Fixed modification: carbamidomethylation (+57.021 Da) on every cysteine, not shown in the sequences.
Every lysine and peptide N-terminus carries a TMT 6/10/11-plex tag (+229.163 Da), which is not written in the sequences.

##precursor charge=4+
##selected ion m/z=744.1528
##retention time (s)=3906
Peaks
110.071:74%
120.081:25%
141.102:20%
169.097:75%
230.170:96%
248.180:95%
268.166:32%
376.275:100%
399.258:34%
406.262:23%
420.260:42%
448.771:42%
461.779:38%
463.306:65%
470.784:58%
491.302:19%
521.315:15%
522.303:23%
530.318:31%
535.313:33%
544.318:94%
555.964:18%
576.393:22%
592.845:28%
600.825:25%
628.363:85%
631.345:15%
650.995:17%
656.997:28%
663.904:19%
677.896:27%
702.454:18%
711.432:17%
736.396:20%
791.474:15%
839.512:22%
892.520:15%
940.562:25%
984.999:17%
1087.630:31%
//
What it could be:
#1 VREEGTGLELTGHGSSEITNTLSK 90%
Calculated mass: 2972.5820 Da | Error: +0.0 ppm | Intensity explained: 33% | Bonds covered: 9 of 23 | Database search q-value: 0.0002 | From protein: Pregnancy zone protein (LOC506828, F1MJK3) | Residues: 322-345 | Neutral mass: 2972.582 Da | Order not shown by the fragments: V1-E9, L10-G12, H13-G14, S15-E17, N20-T21
Ion assignments: 110.07 = immonium H, 230.17 = whole tag, 376.28 = y1, 463.31 = y2, 555.96 = b14^3, 576.39 = y3, 600.83 = b9^2, 657.00 = b17^3, 736.40 = b12^2, 791.47 = y5, 892.52 = y6, 985.00 = b17^2

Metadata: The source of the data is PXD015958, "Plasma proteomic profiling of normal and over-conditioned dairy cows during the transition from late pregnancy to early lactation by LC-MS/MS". The sample under study is from Bos taurus. Plasma proteins reduced (DTT), alkylated (IAA), acetone-precipitated, trypsin-digested, TMT 10plex labelled with a pooled internal standard (126); nano-LC C18 120 min gradient, Q Exactive Plus, positive mode, DDA Top8, HCD. Experimental condition: strain: Holstein; material: blood plasma. Protease used: trypsin. The mass spectrometer used for acquisition was Q Exactive Plus.